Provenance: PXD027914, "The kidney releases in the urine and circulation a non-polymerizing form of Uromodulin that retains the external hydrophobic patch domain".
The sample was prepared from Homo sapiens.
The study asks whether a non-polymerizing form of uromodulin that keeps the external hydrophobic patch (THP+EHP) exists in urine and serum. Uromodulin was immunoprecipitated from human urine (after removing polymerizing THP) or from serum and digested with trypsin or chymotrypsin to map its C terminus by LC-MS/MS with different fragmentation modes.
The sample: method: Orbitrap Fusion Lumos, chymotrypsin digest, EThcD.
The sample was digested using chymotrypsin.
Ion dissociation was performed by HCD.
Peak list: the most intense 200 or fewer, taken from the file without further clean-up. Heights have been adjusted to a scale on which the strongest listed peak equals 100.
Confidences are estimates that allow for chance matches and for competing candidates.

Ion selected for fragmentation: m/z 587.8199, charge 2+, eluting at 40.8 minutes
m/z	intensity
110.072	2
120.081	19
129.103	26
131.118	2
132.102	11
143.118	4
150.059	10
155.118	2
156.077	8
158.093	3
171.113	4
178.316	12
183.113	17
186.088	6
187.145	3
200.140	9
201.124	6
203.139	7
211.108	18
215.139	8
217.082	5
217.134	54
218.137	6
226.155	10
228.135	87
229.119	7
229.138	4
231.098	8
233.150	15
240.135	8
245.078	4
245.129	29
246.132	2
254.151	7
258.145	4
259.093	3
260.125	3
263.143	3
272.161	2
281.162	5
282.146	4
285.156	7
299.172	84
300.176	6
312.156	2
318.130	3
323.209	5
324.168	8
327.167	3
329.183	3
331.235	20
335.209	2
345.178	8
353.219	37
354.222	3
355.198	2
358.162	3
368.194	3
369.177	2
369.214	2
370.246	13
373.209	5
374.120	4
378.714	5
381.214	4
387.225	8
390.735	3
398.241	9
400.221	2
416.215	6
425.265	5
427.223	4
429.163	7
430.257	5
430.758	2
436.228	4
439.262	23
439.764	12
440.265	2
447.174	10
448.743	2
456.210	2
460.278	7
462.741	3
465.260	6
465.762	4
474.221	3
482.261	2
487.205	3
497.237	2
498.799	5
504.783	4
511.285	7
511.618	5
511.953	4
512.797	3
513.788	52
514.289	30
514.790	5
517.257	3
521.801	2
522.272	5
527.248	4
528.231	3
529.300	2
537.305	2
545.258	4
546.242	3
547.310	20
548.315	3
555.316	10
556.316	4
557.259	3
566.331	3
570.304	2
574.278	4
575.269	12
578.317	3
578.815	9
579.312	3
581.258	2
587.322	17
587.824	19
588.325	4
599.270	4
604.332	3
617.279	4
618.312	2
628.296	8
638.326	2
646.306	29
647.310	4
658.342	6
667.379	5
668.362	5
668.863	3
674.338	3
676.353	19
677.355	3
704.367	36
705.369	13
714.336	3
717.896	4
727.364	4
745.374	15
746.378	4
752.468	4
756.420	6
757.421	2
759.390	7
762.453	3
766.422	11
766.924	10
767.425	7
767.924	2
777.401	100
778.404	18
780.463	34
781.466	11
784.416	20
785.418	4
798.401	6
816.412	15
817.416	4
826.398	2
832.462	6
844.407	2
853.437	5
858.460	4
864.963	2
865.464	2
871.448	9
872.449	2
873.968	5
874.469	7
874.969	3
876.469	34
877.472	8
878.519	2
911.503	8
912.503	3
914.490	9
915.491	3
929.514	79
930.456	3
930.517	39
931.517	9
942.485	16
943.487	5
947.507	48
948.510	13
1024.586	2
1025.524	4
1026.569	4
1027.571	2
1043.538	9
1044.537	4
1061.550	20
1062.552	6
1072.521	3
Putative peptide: LNAVTESEKAL (0.99)
Formula: C50H87N13O19; Error: +1.0 ppm; Intensity explained: 38%; Measured neutral mass: 1173.625 Da; Stretches of unproven order: none
Peaks accounted for:
y1+: 132.10
a2+: 200.14
y2+: 203.14
b2-NH3+: 211.11
b2+: 228.14
b2+ M+1: 229.14
internal AVT-H2O: 254.15
internal AVT: 272.16
b3-H2O+: 281.16
b3-NH3+: 282.15
internal NAV: 285.16
b3+: 299.17
b3+ M+1: 300.18
internal TES: 318.13
internal SEK-H2O: 327.17
internal EKA: 329.18
y3+: 331.24
internal SEK: 345.18
a4+: 370.25
b4-NH3+: 381.21
b4+: 398.24
internal SEKA: 416.22
internal TESE: 447.17
y4+: 460.28
internal ESEK: 474.22
b5-NH3+: 482.26
b10++: 522.27
y5-H2O+: 529.30
y5+: 547.31
y5+ M+1: 548.32
precursor-H2O++: 578.82
precursor-H2O++ M+1: 579.31
precursor++: 587.82
precursor++ M+1: 588.33
y6-H2O+: 658.34
y6+: 676.35
y6+ M+1: 677.36
y7-H2O+: 759.39
y7+: 777.40
y7+ M+1: 778.40
a8+: 816.41
a8+ M+1: 817.42
b8-H2O+: 826.40
b8+: 844.41
y8-H2O+: 858.46
y8+: 876.47
y8+ M+1: 877.47
y9+: 947.51
y9+ M+1: 948.51
b10-H2O+: 1025.52
b10+: 1043.54
b10+ M+1: 1044.54
y10+: 1061.55
y10+ M+1: 1062.55